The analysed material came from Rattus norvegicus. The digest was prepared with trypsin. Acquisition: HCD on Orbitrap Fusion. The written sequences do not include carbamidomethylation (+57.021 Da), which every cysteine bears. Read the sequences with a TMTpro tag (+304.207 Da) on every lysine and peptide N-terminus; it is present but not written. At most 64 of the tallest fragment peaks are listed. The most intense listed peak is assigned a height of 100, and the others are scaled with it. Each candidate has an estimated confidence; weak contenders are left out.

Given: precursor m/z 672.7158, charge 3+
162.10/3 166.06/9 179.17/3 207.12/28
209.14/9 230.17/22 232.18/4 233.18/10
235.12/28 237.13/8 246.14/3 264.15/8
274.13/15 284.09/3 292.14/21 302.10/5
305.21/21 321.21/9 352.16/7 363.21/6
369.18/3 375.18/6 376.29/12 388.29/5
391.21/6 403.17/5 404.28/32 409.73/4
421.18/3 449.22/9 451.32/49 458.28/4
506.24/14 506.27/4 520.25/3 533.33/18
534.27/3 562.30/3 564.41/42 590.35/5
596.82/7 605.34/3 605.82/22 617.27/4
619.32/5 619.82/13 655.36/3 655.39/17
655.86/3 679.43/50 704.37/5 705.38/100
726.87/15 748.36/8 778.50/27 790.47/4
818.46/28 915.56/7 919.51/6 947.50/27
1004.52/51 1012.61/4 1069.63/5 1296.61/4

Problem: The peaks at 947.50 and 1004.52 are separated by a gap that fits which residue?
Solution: For a gap of 57.02, the match is glycine (G), with residue mass 57.02.

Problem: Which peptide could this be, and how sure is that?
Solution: VEGDLEGPHVDIK [99%]

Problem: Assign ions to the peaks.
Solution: 207.12 -> internal-PH-28; 209.14 -> internal-HV-28; 235.12 -> internal-PH; 237.13 -> internal-HV; 284.09 -> internal-EGD-18; 292.14 -> internal-GPH; 302.10 -> internal-EGD; 305.21 -> tag ion; 352.16 -> internal-HVD; 376.29 -> a1; 391.21 -> internal-GPHV; 404.28 -> b1; 421.18 -> internal-EGPH; 449.22 -> internal-PHVD; 451.32 -> y1; 458.28 -> y5^2; 533.33 -> b2; 562.30 -> internal-PHVDI; 564.41 -> y2; 590.35 -> b3; 619.82 -> b9^2; 679.43 -> y3; 705.38 -> b4; 726.87 -> b11^2; 778.50 -> y4; 790.47 -> a5; 818.46 -> b5; 915.56 -> y5; 919.51 -> a6; 947.50 -> b6; 1004.52 -> b7; 1012.61 -> y6; 1069.63 -> y7

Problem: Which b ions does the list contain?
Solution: b1, b2, b3, b4, b5, b6, b7, b9 and b11.

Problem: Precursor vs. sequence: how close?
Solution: A theoretical m/z of 672.7134 puts the error at +3.5 ppm.

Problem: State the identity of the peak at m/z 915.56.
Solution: m/z 915.56: y5, the last 5 residues (HVDIK), charge 1+.